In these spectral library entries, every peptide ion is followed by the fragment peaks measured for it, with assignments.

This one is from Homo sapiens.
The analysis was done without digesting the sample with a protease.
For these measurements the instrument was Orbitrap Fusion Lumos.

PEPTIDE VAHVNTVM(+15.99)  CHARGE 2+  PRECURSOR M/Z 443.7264
110.071,85 <immonium H>|166.053,999 <y1>|201.123,28 <y2-CH4SO>|209.103,31 <internal AH>
209.140,28 <internal HV-CO>|237.134,62 <internal HV>|265.121,33 <y2>|288.666,16
289.158,42|297.156,18|308.171,432 <b3>|311.176,36
336.166,32|338.201,32|347.205,32|362.217,15
379.244,54 <a4>|407.239,242 <b4>|411.726,36 <parent-CH4SO 2+>|422.213,15 <internal AHVN>
434.214,81|452.226,15 <internal HVNT>|505.249,62|521.282,135 <b5>
523.263,41|533.284,20|551.255,14|576.324,40
578.305,62|587.293,38|594.334,108 <a6>|604.319,634 <b6-H2O>
622.330,472 <b6>|652.340,178 <y6-CH4SO>|658.364,17|675.393,77
693.404,72 <a7>|703.387,213 <b7-H2O>|721.397,107 <b7>|723.376,62 <y7-CH4SO>
How sure: 0.99